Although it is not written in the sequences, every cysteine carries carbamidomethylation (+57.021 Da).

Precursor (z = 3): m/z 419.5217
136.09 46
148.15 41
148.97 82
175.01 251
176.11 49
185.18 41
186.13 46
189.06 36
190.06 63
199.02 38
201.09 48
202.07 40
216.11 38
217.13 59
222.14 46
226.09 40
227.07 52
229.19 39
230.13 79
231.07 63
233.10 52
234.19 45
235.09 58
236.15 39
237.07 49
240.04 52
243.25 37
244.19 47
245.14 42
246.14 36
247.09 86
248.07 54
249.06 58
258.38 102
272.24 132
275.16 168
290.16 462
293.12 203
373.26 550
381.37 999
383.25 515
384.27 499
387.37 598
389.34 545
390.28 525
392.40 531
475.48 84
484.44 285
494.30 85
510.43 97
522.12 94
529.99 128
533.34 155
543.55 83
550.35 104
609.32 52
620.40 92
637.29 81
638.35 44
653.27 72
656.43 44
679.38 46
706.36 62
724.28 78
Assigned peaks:
m/z 175.01: y1 +R
m/z 290.16: y2 +D
m/z 533.34: y4 +KD
m/z 620.40: y5 +S
m/z 381.37: y9+++
m/z 387.37: b3 +DDR
m/z 550.35: b4 +Y
m/z 637.29: b5 +S
m/z 724.28: b6 +S
m/z 484.44: b8++ +KD
m/z 272.24: y2-H2O
m/z 475.48: b8-H2O++
m/z 136.09: imm. Y
m/z 638.35: b5 iso1
What it could be: {"DDRYSSKDDR": "high, 99%"}
PTMs: none | Formula: C49H77N17O22 | Theoretical neutral mass: 1255.5429 Da | Precursor mass error: +0.3 ppm | Backbone bonds with an ion: 7 of 9 | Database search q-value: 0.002 | Measured neutral mass: 1255.543 Da | Residues the ladder does not order: D2-R3, K7-D8

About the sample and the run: The sample material stems from Arabidopsis thaliana. The sample was digested using trypsin. Spectra from LTQ Orbitrap Velos. Expect fragment mass errors of up to 0.5 m/z.